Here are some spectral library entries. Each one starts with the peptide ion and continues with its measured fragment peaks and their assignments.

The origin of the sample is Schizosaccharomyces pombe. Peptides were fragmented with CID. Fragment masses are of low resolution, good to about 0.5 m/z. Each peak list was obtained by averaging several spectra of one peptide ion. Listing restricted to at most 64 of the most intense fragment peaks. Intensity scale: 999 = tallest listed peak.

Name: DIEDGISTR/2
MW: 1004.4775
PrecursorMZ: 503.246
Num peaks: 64
175.10 58 y1
201.10 316 a2
221.10 81
229.10 208 b2
259.70 69
276.40 78
277.10 52
281.00 782
282.00 69
298.90 167
304.20 67
327.10 54
341.00 107
358.30 95 b3
363.10 682 y3
363.80 54
389.30 49 y7^2
415.10 227
417.30 106
424.40 52
434.90 50
442.30 109
450.80 240
453.20 45
462.30 81
462.90 96
467.60 106
468.40 52
470.50 87
471.50 306
472.50 63
473.20 96 b4
474.00 53
476.30 165 y4
476.80 529
478.90 47
481.50 50
484.60 210
485.30 418
486.30 227
488.00 106
491.20 66
494.00 717 precursor-18^2
494.90 110
496.30 44
530.20 56 b5
533.30 275 y5
534.20 80 y5 13C
540.80 78
592.20 45
601.40 184
602.40 78
625.20 85 b6-18
643.30 399 b6
644.20 64 b6 13C
648.40 444 y6
649.40 66 y6 13C
729.50 203
730.50 88
759.30 66 y7-18
777.40 999 y7
778.40 164 y7 13C
793.30 48
794.50 96
Conf.: almost certain

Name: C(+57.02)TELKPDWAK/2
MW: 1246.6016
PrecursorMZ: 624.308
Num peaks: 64
262.20 238 b2
355.90 121
363.20 196 a3
373.10 285 b3-18
374.00 95 b3-18 13C
391.20 573 b3
399.20 90
404.20 999 y3
405.20 267 y3 13C
406.20 108
441.30 94
442.30 140
468.40 92
469.10 112
470.20 171
475.30 84
485.00 210
486.10 171
487.10 82
492.10 212
493.40 94
504.20 361 b4
508.40 128
509.30 88
511.20 142
513.00 85
516.10 83
518.00 813
519.20 162
533.80 93
537.10 102
544.40 187 y9^2
551.30 130
559.20 189
561.40 361
562.20 103
563.50 94
569.70 107
579.30 132
583.50 111
584.80 146
587.00 132
588.20 136
589.50 220
591.50 126
595.30 125
597.50 118
598.40 376
599.50 138
601.70 87
744.40 465 y6
745.50 143 y6 13C
827.10 202
839.60 87
844.40 767 b7
845.40 167 b7 13C
857.50 410 y7
858.50 173 y7 13C
969.40 116
986.30 279
987.40 172
1030.10 141
1101.30 363
1102.60 146
Conf.: almost certain

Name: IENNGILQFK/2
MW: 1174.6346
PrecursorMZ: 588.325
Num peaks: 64
215.20 110 a2
243.10 218 b2
294.20 262 y2
404.40 89
405.30 86
422.30 239 y3
458.70 37
467.50 66
471.30 69 b4
499.30 66
510.40 49
511.20 112 b5-17
528.30 36 b5
531.80 60 y9^2
535.30 674 y4
536.40 124 y4 13C
546.50 44
553.00 122
557.10 39
561.70 66
562.50 52
565.70 44
567.00 42
570.60 255
571.50 101
576.00 78
577.90 77
579.60 743 precursor-18^2
580.40 151
606.40 45
607.30 103
608.30 54
623.40 59 b6-18
624.30 202 b6-17
625.30 45 b6-17 13C
641.30 92 b6
648.40 101 y5
676.40 81
677.40 59
705.40 292 y6
706.50 64 y6 13C
720.40 49
736.40 38 b7-18
737.40 149 b7-17
738.40 53 b7-17 13C
750.40 72
754.40 51 b7
769.40 71
802.40 42 y7-17
819.50 174 y7
820.50 44 y7 13C
848.40 61
864.40 40 b8-18
865.40 185 b8-17
866.40 57 b8-17 13C
882.40 109 b8
916.50 132 y8-17
917.50 59 y8-17 13C
933.50 999 y8
934.50 322 y8 13C
1012.50 82 b9-17
1029.50 62 b9
1062.40 70
1073.50 64
Conf.: almost certain

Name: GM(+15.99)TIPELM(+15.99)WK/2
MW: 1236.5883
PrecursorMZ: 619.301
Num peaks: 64
205.10 14
288.20 93 b3-18
306.20 31 b3
347.20 16
356.40 14
373.30 63
375.10 23
391.30 21 a4
401.20 220 b4-18
402.20 25 b4-18 13C
419.20 99 b4
480.20 17
487.50 14
556.30 17
561.30 19
564.50 13
568.60 13
569.90 63
570.90 12
577.50 13
578.50 35
579.80 32
583.30 46
584.50 26
585.50 18
587.60 30
588.40 15
590.60 18
591.80 22
592.70 35
593.50 22
635.60 13
652.90 12
658.40 14
661.90 18
673.60 15
704.00 11
715.00 11
717.00 13
720.10 15
721.80 14
722.80 14
726.40 12
730.70 16
737.60 22
752.40 12
754.30 12
756.60 17
764.60 26
765.60 19
783.80 11
792.80 14
806.40 17
819.30 999 y6
820.50 221
821.80 94
826.70 20
835.30 16
855.50 13
932.50 41 y7
1015.60 25 y8-18
1033.50 51 y8
1034.60 14 y8 13C
1091.50 13
Conf.: almost certain

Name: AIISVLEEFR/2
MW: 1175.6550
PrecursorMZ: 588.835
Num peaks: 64
322.30 186 y2
353.30 118
451.30 159 y3
456.50 99
466.30 429 b5-18
471.40 96
481.90 84
484.40 211 b5
496.80 360 y8^2
497.40 89
506.60 82
518.80 81
522.50 92
524.60 190
527.60 85
530.10 83
534.40 79
536.50 116
542.60 97
547.00 104
552.50 100
553.50 841 y9^2
555.10 138
556.90 128
562.30 256 y4-18
562.90 164
566.40 137
567.70 125
568.80 190
570.60 659
571.30 360
572.10 131
573.20 185
574.40 131
575.10 152
576.40 199
577.10 185
579.60 765 precursor-18^2
580.50 574
611.00 103
658.00 125
678.10 83
683.80 195
687.60 146
693.40 999 y5
694.40 161 y5 13C
698.10 81
705.20 84
708.50 113 b7-18
712.60 85
723.90 97
726.20 94
731.70 84
753.50 116
792.40 192 y6
837.50 85 b8-18
852.20 90
855.40 117 b8
859.60 98
879.40 497 y7
880.60 101 y7 13C
992.50 331 y8
993.50 85 y8 13C
1002.40 117
Conf.: almost certain

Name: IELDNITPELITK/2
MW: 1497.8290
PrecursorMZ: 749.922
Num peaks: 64
243.20 39 b2
248.20 28 y2
361.20 26 y3
471.30 35 b4
474.40 30 y4
538.40 56
539.30 25
540.40 29
557.30 25 a5
567.50 52
568.30 114 b5-17
585.30 69
620.00 39
628.90 92 y11^2
635.40 28
649.50 51
653.30 54
663.30 29
670.40 30 a6
680.60 38
681.30 172 b6-17
682.60 31
684.50 27
686.40 31
693.40 25 y12^2
695.50 27
698.30 213 b6
700.40 526 y6
701.50 54 y6 13C
702.30 35
708.50 69
715.10 61
717.30 29
718.30 44
720.00 29
722.60 51
723.50 44
727.80 89
728.50 51
731.30 90
732.10 136
733.30 38
736.30 42
736.90 77
738.20 59
740.10 103
741.00 132 precursor-18^2
764.40 41
781.40 76 b7-18
782.40 89 b7-17
799.40 90 b7
801.50 999 y7
802.50 84 y7 13C
914.60 150 y8
922.40 48
1028.60 128 y9
1029.70 26 y9 13C
1138.60 33 b10
1143.60 135 y10
1144.50 31 y10 13C
1251.60 76 b11
1256.60 174 y11
1257.70 25 y11 13C
1352.70 25 b12
Conf.: almost certain